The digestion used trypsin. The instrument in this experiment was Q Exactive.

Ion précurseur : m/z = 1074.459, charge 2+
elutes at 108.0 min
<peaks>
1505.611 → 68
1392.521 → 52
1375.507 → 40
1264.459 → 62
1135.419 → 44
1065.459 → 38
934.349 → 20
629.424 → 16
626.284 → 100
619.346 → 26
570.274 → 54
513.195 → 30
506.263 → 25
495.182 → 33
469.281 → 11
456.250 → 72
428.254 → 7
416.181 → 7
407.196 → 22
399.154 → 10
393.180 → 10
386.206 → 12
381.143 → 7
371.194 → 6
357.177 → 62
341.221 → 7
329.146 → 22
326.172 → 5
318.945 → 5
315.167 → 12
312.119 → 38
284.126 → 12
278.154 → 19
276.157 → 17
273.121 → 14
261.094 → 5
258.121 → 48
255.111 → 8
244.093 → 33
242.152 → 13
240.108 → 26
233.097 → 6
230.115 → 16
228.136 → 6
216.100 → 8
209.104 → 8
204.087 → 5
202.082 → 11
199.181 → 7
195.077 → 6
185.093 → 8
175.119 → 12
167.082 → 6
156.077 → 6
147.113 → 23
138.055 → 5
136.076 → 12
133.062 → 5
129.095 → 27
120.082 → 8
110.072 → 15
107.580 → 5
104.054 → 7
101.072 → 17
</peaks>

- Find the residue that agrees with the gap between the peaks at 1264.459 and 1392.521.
  gap=128.062; residue=glutamine (Q); residue mass=128.059

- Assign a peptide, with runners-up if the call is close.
  1. QEASNLLQESNC(+45.99)SQYMEK (near certain, 99%)

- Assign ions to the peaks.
  101.072  a1
104.054  imm. M
136.076  imm. Y
147.113  y1
202.082  SN internal
216.100  SQ internal
228.136  NL internal
230.115  a2
242.152  LQ internal
255.111  ASN-H2O internal
273.121  ASN internal
276.157  y2
312.119  b3-NH3
315.167  SNL internal
329.146  b3
341.221  NLL internal
371.194  LQE internal
386.206  ASNL internal
399.154  b4-NH3
407.196  y3
416.181  b4
428.254  SNLL internal
469.281  NLLQ internal
513.195  b5-NH3
626.284  b6-NH3
934.349  y7
1065.459  p-H2O++
1135.419  y9
1264.459  y10
1375.507  y11-NH3
1392.521  y11
1505.611  y12